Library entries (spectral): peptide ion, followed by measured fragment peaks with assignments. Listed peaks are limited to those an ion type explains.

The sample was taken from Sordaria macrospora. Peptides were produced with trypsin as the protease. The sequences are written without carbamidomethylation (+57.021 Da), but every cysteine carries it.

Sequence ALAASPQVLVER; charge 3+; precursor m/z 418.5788
[516.314]=100 "y4"
[615.381]=87 "y5"
[157.133]=68 "a2"
[403.229]=62 "y3"
[185.128]=33 "b2"
[226.118]=29 "internal PQ"
[175.119]=28 "y1"
[840.492]=27 "y7"
[420.750]=22 "y7++"
[414.235]=19 "b5"
[743.443]=17 "y6"
[304.162]=17 "y2"
[726.413]=16 "y6-NH3"
[115.086]=14 "internal AA-CO"
[325.187]=13 "internal PQV"
[639.347]=10 "b7"
[396.224]=10 "b5-H2O"
[412.235]=10 "y7-NH3++"
[101.070]=9 "imm Q"
[143.081]=9 "internal AA"
[256.166]=9 "b3"
[185.164]=7 "internal VL-CO"
[185.092]=7 "internal SP"
[287.134]=6 "y2-NH3"
[213.159]=6 "internal VL"
[313.150]=5 "internal SPQ"
[295.140]=5 "internal SPQ-H2O"
[198.124]=4 "internal PQ-CO"
[327.203]=4 "b4"
[343.196]=4 "internal LAAS"
[229.117]=3 "internal VE"
[621.335]=3 "b7-H2O"
[738.415]=2 "b8"
[159.076]=2 "internal AS"
[167.082]=2 "internal SP-H2O"
[464.262]=2 "y8++"
[511.291]=1 "b6"
[201.123]=1 "internal VE-CO"
[258.660]=1 "y4++"
Estimated probability: 0.99

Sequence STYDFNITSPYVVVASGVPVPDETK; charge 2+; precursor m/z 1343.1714
[785.403]=100 "y7"
[589.282]=73 "y5"
[1656.882]=34 "y16"
[1099.565]=21 "y11"
[1844.954]=20 "y18"
[1028.524]=18 "y10"
[1297.701]=16 "y13"
[1198.631]=15 "y12"
[1743.913]=14 "y17"
[841.371]=13 "b7"
[941.499]=11 "y9"
[467.179]=8 "b4"
[824.348]=7 "b7-NH3"
[711.268]=5 "b6-NH3"
[728.282]=5 "b6"
[342.129]=4 "internal PDE"
[571.274]=4 "y5-H2O"
[443.177]=4 "internal PDET"
[1011.436]=4 "b9-H2O"
[925.395]=4 "b8-NH3"
[596.237]=4 "b5-H2O"
[2072.103]=4 "y20"
[614.245]=3 "b5"
[1012.420]=3 "b9-NH3"
[884.481]=3 "y8"
[558.330]=3 "internal PYVVV"
[490.233]=3 "internal DFNI"
[1958.044]=3 "y19"
[540.207]=3 "internal YDFN"
[823.359]=3 "b7-H2O"
[710.277]=3 "b6-H2O"
[377.202]=3 "y3"
[377.145]=3 "internal DFN"
[767.391]=3 "y7-H2O"
[248.160]=3 "y2"
[639.295]=3 "internal PVPDET"
[359.192]=3 "y3-H2O"
[279.098]=2 "internal YD"
[334.139]=2 "b3-H2O"
[380.144]=2 "internal TYD"
[449.165]=2 "b4-H2O"
Estimated probability: 0.99